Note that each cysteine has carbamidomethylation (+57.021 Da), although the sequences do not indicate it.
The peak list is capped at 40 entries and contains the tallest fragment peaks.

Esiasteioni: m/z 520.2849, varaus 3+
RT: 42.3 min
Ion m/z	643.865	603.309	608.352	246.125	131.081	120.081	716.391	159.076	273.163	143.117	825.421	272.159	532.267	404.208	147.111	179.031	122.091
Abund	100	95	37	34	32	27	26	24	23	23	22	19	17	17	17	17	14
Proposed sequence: SALIGLSNSLAQEGAK (prob. 0.90)
Chemical formula: C66H115N19O24; Theoretical neutral mass: 1557.8362 Da; Bond coverage: 7 of 15; Source protein: SCP2 domain-containing protein (dhs-28, Q21481); Organism: Caenorhabditis elegans; Order taken from the database: S1-A2, I4-S9, E13-A15
Fragment matches:
m/z 603.309: y6
m/z 131.081: a2
m/z 716.391: y7
m/z 159.076: b2
m/z 272.159: b3
m/z 532.267: y5
m/z 404.208: y4
m/z 147.111: y1

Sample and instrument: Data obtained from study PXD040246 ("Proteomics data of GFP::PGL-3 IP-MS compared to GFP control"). Origin (species): Caenorhabditis elegans. Digestion of the proteins employed trypsin. Instrument used: Orbitrap Exploris 480. Fragmentation used: HCD.